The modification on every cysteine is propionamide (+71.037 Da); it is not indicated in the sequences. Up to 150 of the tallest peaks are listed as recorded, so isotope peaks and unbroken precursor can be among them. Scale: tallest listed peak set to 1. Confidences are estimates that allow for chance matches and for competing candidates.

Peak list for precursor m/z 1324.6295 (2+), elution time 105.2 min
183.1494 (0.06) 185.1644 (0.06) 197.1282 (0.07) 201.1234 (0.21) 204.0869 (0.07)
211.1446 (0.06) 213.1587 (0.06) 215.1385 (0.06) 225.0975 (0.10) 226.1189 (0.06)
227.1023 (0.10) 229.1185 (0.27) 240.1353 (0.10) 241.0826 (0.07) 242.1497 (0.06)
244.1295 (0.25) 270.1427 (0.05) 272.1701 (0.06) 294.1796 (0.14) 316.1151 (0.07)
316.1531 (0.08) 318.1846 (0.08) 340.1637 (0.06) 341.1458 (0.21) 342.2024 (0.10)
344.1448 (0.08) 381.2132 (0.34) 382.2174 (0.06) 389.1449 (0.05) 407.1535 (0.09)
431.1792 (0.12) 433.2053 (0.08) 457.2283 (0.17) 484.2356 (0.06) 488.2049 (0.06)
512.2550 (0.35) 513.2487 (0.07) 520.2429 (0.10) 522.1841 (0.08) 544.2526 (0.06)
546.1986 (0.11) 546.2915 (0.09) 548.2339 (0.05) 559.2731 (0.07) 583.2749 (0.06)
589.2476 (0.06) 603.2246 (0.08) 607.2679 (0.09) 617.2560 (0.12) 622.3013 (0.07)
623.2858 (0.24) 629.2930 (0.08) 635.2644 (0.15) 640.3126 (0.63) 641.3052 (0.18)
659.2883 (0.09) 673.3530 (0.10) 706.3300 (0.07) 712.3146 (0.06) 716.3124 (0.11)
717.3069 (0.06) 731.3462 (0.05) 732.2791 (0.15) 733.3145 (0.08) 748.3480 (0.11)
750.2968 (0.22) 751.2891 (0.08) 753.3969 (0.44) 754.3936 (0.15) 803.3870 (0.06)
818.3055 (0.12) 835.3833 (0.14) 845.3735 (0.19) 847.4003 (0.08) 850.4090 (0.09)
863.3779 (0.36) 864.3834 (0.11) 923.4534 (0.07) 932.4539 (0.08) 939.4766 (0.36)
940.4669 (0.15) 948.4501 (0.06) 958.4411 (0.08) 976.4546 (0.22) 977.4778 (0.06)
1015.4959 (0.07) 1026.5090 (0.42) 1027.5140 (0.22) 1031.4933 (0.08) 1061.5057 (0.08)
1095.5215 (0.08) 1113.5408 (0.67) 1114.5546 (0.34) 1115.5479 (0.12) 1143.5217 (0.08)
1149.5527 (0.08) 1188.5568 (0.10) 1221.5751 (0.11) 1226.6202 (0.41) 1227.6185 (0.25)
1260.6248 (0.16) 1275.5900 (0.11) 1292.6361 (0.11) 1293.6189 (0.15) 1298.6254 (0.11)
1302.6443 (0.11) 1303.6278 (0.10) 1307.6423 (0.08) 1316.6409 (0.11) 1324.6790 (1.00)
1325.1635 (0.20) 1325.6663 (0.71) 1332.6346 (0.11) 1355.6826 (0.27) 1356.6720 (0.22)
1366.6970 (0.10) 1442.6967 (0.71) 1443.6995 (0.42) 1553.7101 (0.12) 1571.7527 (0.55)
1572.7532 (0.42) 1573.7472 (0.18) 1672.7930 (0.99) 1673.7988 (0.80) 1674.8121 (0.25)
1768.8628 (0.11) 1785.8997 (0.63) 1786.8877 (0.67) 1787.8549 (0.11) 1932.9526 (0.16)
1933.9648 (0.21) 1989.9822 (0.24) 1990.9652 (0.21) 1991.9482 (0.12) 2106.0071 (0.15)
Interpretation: IDLDSDGFLTESELSSWIQMSFK
Confidence: 99%
Monoisotopic mass: 2647.2364 Da
Explained intensity: 54%
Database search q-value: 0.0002
Observed mass: 2647.244 Da
Residues the ladder does not order: I1-D2, S5-D6, F22-K23
Matched peaks: 197.1282 = int LT-18 | 201.1234 = a2 | 215.1385 = int LT | 229.1185 = b2 | 242.1497 = int IQ | 294.1796 = y2 | 316.1531 = int LDS | 342.2024 = b3 | 344.1448 = int DLD | 381.2132 = y3 | 382.2174 = y3 13C | 407.1535 = int SDGF | 431.1792 = int DLDS | 433.2053 = int DGFL | 457.2283 = b4 | 512.2550 = y4 | 559.2731 = int WIQM | 622.3013 = y5-18 | 623.2858 = y5-17 | 640.3126 = y5 | 659.2883 = b6 | 716.3124 = b7 | 753.3969 = y6 | 754.3936 = y6 13C | 835.3833 = a8 | 845.3735 = b8-18 | 863.3779 = b8 | 864.3834 = b8 13C | 939.4766 = y7 | 958.4411 = b9-18 | 976.4546 = b9 | 1026.5090 = y8 | 1027.5140 = y8 13C | 1095.5215 = y9-18 | 1113.5408 = y9 | 1188.5568 = b11-18 | 1226.6202 = y10 | 1227.6185 = y10 13C | 1275.5900 = b12-18 | 1355.6826 = y11 | 1442.6967 = y12 | 1443.6995 = y12 13C | 1571.7527 = y13 | 1572.7532 = y13 13C | 1573.7472 = y13 13C2 | 1672.7930 = y14 | 1673.7988 = y14 13C | 1674.8121 = y14 13C2 | 1768.8628 = y15-17 | 1932.9526 = y16 | 1933.9648 = y16 13C | 1989.9822 = y17

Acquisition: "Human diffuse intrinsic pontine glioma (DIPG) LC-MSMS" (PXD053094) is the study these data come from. Taxonomy: Homo sapiens. Recorded for this sample: material: anti-Flag immunoprecipitate from whole-cell lysate; extract: Flag affinity pull-down, SDS-PAGE gel bands. Proteolysis: trypsin. Tandem mass spectra were obtained on Q Exactive HF by means of HCD fragmentation.